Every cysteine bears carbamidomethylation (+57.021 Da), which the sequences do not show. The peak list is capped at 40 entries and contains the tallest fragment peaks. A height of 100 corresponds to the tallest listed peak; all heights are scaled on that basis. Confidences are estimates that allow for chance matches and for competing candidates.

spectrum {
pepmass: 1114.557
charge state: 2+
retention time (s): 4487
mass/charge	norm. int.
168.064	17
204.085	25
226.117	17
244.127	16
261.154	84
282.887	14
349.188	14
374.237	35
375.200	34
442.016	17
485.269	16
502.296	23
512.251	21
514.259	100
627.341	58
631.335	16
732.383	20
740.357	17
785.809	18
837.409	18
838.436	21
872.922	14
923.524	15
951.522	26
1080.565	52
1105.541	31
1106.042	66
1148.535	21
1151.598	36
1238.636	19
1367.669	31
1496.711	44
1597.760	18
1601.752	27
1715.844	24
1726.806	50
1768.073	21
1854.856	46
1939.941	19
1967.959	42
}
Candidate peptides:
* IREDLPNLEASEETEQINK (99%)
Formula: C93H154N26O37
Monoisotopic mass: 2227.0968 Da
Intensity explained: 78%
Cleavages seen: 13 of 18
Protein match: Vacuolar protein sorting-associated protein 35 (VPS35, A0A671U9A4)
Protein positions: 752-770
Protein's organism: Sparus aurata
Neutral mass: 2227.099 Da
Ions assigned:
| m/z | ion |
|---|---|
| 244.127 | y2-NH3+ |
| 261.154 | y2+ |
| 374.237 | y3+ |
| 485.269 | y4-NH3+ |
| 502.296 | y4+ |
| 514.259 | b4+ |
| 627.341 | b5+ |
| 631.335 | y5+ |
| 732.383 | y6+ |
| 838.436 | b7+ |
| 923.524 | a8+ |
| 951.522 | b8+ |
| 1080.565 | b9+ |
| 1105.541 | p-H2O++ |
| 1106.042 | p-NH3++ |
| 1148.535 | y10+ |
| 1151.598 | b10+ |
| 1238.636 | b11+ |
| 1367.669 | b12+ |
| 1496.711 | b13+ |
| 1597.760 | b14+ |
| 1601.752 | y14+ |
| 1726.806 | b15+ |
| 1854.856 | b16+ |
| 1939.941 | a17+ |
| 1967.959 | b17+ |

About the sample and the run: The sample comes from Sparus aurata. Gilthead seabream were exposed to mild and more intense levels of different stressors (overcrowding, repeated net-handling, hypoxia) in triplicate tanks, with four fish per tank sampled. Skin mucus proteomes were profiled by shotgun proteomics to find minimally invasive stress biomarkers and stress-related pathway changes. Sample conditions: material: skin mucus; treatment: hypoxia. The peptides come from proteins digested with trypsin. Tandem mass spectra were obtained on Q Exactive.